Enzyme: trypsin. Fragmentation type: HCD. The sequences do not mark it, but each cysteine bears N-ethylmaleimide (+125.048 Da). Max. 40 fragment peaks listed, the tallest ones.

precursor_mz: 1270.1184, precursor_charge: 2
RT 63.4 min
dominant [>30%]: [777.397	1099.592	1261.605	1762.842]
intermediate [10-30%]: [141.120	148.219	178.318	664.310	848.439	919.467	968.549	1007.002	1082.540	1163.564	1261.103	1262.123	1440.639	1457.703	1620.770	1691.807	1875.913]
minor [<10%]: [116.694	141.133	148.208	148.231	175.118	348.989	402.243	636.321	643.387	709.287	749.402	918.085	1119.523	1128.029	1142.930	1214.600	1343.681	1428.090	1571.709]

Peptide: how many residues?
22 residues.

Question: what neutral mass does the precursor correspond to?
2538.222 Da, which is the difference m/z − 1.00728 multiplied by 2.

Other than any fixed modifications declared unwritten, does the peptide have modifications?
The answer is no.

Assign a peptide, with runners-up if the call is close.
* NVAQNHLAAYNEDMPVEQLVQR, confident, 99%

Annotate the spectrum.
{"175.118": "y1+ +R", "402.243": "y3+ +VQ", "643.387": "y5+ +QL", "968.549": "y8+ +PVE", "1099.592": "y9+ +M", "1214.600": "y10+ +D", "1343.681": "y11+ +E", "1457.703": "y12+ +N", "1620.770": "y13+ +Y", "1691.807": "y14+ +A", "1762.842": "y15+ +A", "1875.913": "y16+ +L", "1007.002": "y17++ +H", "1128.029": "y19++ +QN", "1163.564": "y20++ +A", "664.310": "b6+", "777.397": "b7+ +L", "848.439": "b8+ +A", "919.467": "b9+ +A", "1082.540": "b10+ +Y", "1440.639": "b13+ +NED", "1571.709": "b14+ +M", "1119.523": "y19-NH3++", "636.321": "a6+", "749.402": "a7+", "1261.103": "p-H2O++", "1261.605": "p-NH3++"}

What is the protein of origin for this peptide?
RHTO0S24e00738g1_1 (RHTO0S_24e00738g, A0A061BGW1, Rhodotorula toruloides), residues 159 to 180 (other genes whose proteins hold it: 2).

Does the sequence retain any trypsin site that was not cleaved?
No missed cleavages.

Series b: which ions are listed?
b6, b7, b8, b9, b10, b13 and b14.